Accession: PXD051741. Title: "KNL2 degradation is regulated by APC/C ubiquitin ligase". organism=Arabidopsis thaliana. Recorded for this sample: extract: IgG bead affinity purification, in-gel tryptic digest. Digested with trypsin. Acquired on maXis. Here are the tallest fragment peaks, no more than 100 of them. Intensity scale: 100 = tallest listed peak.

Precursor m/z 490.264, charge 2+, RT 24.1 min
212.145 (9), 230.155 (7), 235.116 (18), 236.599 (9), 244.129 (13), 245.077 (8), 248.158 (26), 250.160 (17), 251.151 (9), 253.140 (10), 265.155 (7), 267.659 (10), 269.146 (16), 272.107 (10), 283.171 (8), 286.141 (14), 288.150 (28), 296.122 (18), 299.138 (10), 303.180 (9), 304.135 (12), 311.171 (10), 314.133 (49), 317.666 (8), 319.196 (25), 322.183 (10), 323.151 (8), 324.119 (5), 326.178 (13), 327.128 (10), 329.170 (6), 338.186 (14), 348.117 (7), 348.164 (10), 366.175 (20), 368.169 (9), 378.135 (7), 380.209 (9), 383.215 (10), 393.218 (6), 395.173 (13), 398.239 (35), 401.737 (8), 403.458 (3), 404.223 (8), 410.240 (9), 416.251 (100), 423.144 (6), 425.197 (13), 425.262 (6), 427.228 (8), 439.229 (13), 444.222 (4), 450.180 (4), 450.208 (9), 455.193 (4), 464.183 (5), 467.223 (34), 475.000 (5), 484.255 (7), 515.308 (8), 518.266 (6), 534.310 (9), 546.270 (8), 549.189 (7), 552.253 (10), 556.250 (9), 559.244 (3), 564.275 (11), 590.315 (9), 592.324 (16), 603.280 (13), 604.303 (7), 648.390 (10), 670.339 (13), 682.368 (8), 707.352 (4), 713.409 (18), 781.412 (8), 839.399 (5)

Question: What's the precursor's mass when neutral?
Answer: Computed: 978.513 Da. Method: (m/z − 1.00728) × 2.

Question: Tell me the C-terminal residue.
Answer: Lysine (K)

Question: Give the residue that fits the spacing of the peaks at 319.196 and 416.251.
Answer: Peak-to-peak difference 97.055; matches proline (P), residue mass 97.053.

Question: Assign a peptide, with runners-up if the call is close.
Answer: PTDLHPATK
P(correct): 0.95

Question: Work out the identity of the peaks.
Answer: 248.16 = y2 +TK, 319.20 = y3 +A, 416.25 = y4 +P, 781.41 = y7 +DLH, 314.13 = b3 +PTD, 564.28 = b5 +LH, 398.24 = y4-H2O, 648.39 = y6-H2O, 296.12 = b3-H2O, 546.27 = b5-H2O, 286.14 = a3, 366.18 = int. DLH, 467.22 = int. TDLH